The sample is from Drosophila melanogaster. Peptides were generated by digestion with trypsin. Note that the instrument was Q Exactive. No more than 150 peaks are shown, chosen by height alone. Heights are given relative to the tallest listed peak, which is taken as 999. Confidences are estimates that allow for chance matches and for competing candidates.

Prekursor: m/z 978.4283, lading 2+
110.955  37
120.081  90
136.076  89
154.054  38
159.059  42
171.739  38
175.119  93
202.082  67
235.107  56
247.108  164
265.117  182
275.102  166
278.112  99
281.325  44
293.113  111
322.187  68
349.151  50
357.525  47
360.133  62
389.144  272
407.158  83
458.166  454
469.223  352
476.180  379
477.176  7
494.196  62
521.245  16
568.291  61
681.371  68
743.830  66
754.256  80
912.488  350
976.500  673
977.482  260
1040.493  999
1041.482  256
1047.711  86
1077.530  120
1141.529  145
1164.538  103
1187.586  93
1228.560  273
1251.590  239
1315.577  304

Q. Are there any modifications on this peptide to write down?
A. Yes. Present: oxidation on M10 and oxidation on M14.

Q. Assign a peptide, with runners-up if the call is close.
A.
* EYNSFSSTPM(ox)DLVM(ox)FR (0.99)

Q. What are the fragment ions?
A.
F immonium: 120.08
Y immonium: 136.08
y1: 175.12
internal-NS: 202.08
internal-SF: 235.11
a2: 265.12
b2-18: 275.10
internal-YN: 278.11
b2: 293.11
y2: 322.19
internal-NSF: 349.15
b3-18: 389.14
b3: 407.16
y3: 469.22
b4-18: 476.18
b4: 494.20
y4: 568.29
y5: 681.37
y8: 1040.49
y9: 1141.53
y10: 1228.56
y11: 1315.58

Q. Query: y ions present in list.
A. y1, y2, y3, y4, y5, y8, y9, y10 and y11.

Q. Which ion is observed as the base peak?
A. Ion: y8. m/z: 1040.493. Corresponds to the last 8 residues (PMDLVMFR), charge 1+.

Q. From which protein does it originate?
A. Dynein, axonemal, heavy chain 3, isoform D (Dnah3, Q9VZ77), residues 2612 to 2627.

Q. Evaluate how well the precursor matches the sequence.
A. Calculation gives m/z 978.4293, hence an error of -1.0 ppm.